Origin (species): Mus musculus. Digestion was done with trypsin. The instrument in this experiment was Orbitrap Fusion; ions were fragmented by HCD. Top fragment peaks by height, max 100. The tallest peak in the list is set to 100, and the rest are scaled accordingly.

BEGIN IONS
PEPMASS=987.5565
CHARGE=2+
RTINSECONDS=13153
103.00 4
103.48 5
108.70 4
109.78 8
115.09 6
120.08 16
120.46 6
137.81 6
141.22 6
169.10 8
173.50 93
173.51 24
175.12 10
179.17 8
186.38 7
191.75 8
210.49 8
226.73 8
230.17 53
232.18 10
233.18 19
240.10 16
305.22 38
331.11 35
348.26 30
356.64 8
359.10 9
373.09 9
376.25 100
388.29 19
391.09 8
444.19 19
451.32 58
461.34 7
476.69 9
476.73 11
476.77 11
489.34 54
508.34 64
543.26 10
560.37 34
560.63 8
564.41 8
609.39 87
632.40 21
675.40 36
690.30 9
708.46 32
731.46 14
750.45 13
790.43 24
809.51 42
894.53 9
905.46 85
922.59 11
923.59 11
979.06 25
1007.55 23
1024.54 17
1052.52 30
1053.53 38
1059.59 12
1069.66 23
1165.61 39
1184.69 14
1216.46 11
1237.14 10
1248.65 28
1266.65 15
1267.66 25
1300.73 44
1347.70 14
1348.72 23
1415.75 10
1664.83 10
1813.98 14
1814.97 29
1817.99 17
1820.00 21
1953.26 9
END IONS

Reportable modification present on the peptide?
Yes. The peptide carries the following: a TMTpro tag on the N-terminus and a TMTpro tag on K13.

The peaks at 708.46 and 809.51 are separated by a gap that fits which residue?
The gap equals 101.05 and corresponds to threonine (T), which has a residue mass of 101.05.

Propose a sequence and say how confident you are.
[TMTpro]-ALADDDFLTVTGK[TMTpro] (near certain)

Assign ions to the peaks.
[(376.25, "b1+"), (609.39, "y3+"), (905.46, "b6+"), (508.34, "y2+"), (451.32, "y1+"), (489.34, "b2+"), (809.51, "y5+"), (1165.61, "b8+"), (305.22, "whole tag"), (1053.53, "b7+ isotope"), (675.40, "b4+"), (560.37, "b3+"), (708.46, "y4+"), (1052.52, "b7+"), (348.26, "a1+"), (1248.65, "b9-H2O+"), (790.43, "b5+"), (1069.66, "y7+"), (120.08, "imm(F)"), (1266.65, "b9+"), (1184.69, "y8+"), (923.59, "y6+ isotope"), (922.59, "y6+"), (461.34, "a2+")]